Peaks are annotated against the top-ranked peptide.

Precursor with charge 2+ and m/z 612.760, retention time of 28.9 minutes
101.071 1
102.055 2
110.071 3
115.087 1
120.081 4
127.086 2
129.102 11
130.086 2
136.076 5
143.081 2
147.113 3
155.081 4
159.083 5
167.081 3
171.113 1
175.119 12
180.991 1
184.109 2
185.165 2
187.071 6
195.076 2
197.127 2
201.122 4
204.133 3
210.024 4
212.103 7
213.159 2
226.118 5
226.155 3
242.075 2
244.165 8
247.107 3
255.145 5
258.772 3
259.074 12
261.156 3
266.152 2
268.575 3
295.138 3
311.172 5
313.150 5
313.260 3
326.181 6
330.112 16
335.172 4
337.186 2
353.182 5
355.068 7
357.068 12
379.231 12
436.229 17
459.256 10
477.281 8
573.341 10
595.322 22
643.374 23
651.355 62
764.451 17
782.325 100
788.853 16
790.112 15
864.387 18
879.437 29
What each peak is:
ion	m/z
immonium Q	101.071
immonium F	120.081
y1	175.119
b2-CH4SO	195.076
b2	259.074
b3	330.112
y3	436.229
y6	782.325
Suggested sequence: (pyro)-QM(ox)AIC(cam)ADFNR
ID confidence: 98%
Also possible: n/a
Modifications: cyclisation to pyroglutamate on the N-terminus, oxidation on M2 and carbamidomethylation on C5; Formula: C50H77N15O17S2; Calculated mass: 1223.5063 Da; Explained intensity: 29%; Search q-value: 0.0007; Source protein: aspartate--tRNA ligase (CHLRE_06g279150v5, A8J1X8); Taxon: Chlamydomonas reinhardtii; Measured neutral mass: 1223.505 Da; Order taken from the database: Q1-M2, C5-D7, F8-N9

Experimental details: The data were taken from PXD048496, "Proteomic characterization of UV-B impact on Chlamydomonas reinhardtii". The biological material was derived from Chlamydomonas reinhardtii. Recorded for this sample: material: cells, membrane-enriched pellet; treatment: UV-B; time: 16 h; medium: High Salt Medium. The protein sample was treated with trypsin for digestion. Run on Q Exactive HF.